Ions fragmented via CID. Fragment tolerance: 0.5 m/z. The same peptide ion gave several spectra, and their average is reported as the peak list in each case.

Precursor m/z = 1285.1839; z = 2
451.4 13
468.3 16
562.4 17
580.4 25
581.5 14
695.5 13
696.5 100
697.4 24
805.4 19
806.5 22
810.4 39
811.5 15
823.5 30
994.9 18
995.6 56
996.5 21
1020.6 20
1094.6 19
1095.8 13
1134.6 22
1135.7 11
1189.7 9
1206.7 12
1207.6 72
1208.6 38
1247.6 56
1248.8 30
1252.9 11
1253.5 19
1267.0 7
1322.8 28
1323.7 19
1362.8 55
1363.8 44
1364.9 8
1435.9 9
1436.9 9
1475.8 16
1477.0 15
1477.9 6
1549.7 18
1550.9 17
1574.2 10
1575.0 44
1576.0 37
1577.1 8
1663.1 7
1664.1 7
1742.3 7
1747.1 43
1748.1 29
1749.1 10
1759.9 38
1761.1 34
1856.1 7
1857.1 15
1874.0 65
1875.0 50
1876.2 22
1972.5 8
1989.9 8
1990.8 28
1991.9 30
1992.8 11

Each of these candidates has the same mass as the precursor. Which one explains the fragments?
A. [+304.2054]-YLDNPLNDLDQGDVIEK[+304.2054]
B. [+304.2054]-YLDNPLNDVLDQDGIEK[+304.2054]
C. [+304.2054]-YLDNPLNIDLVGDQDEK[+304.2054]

[+304.2054]-YLDNPLNIDLVGDQDEK[+304.2054], listed as C.

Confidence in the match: 99%
Fragment matches:
ion	m/z
b3	696.5
y8	1207.6
y14	1874.0
y6	995.6
b8	1247.6
b9	1362.8
b11	1575.0
b9 13C	1363.8
b13	1747.1
b4	810.4
y13	1759.9
y8 13C	1208.6
b11 13C	1576.0
y4	823.5
b8 13C	1248.8
b13 13C	1748.1
y9	1322.8
y2	580.4
b3 13C	697.4
b7	1134.6
y4-NH3	806.5
y6 13C	996.5
b6	1020.6
y4-H2O	805.4
y7	1094.6
y9 13C	1323.7
y11	1549.7
y15^2	994.9
y11 13C	1550.9
y2-H2O	562.4
b1	468.3
b10	1475.8
b4 13C	811.5
b10 13C	1477.0
b14-H2O or y14-NH3	1857.1
y3	695.5
y7 13C	1095.8
y1	451.4
b7 13C	1135.7
y8-H2O	1189.7
y10	1435.9
y10 13C	1436.9
b15	1989.9
y14-H2O	1856.1
y12 13C	1664.1
y12	1663.1